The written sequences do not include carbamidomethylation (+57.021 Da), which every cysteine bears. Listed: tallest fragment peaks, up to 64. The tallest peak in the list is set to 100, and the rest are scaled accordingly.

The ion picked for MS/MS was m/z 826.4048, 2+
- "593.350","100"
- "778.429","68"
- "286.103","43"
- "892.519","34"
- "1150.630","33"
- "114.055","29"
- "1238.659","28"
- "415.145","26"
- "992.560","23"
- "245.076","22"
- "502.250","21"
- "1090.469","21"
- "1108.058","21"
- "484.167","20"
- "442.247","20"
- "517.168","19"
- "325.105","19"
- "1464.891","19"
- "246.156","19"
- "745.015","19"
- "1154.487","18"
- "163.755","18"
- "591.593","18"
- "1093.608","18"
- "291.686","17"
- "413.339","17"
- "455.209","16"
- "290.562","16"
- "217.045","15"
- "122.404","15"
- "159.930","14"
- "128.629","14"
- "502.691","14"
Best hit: [+42.0106]-AGDESGTTLGQPHLAR (confidence 99%)
Modifications: acetylation on the N-terminus
Chemical formula: C68H110N22O26
Calculated monoisotopic mass: 1650.7962 Da
Precursor error: -0.7 ppm
Share of listed intensity explained: 49%
Cleavages seen: 9 of 15
From protein: protein-synthesizing GTPase (EIF2S3B, A0A671XBB7)
Protein's organism: Sparus aurata
Explained peaks:
114.06: b1
245.08: DE internal
246.16: y2
286.10: b3
415.15: b4
484.17: b5-H2O
593.35: y5
778.43: y7
992.56: y9
1093.61: y10
1150.63: y11

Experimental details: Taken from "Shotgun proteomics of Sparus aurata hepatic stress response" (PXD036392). The analysed material came from Sparus aurata. Conditions of this sample: material: liver; trial: overcrowding; time: 54 days. Digestion protease: trypsin. The data come from Q Exactive.